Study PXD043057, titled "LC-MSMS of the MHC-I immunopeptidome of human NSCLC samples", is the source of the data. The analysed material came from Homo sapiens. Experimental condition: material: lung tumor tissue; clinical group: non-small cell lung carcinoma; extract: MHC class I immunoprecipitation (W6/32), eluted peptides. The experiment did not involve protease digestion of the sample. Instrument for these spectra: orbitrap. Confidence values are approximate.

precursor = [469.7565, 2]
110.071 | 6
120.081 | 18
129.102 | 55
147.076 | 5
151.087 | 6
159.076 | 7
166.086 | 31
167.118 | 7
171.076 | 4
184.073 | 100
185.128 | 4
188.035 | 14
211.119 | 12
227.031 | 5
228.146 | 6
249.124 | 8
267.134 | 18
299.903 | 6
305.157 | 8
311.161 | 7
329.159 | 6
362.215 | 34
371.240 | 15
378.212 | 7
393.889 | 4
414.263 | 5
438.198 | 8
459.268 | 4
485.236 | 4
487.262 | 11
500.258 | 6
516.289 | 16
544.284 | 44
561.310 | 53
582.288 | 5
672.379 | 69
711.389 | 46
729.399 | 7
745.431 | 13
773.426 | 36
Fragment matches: 166.09 -> y1; 267.13 -> y2; 228.15 -> b2; 487.26 -> b5; 544.28 -> b6; 672.38 -> b7; 773.43 -> b8; 249.12 -> y2-H2O; 211.12 -> b2-NH3; 378.21 -> b8-H2O++; 459.27 -> a5; 516.29 -> a6; 745.43 -> a8; 120.08 -> imm. F
Proposed sequence: ARTGTGKTF
Probability correct: 99%
Runners-up: none
Mods: none | Backbone bonds with an ion: 5 of 8 | Residues whose order the peaks leave open: A1-R2, T3-T5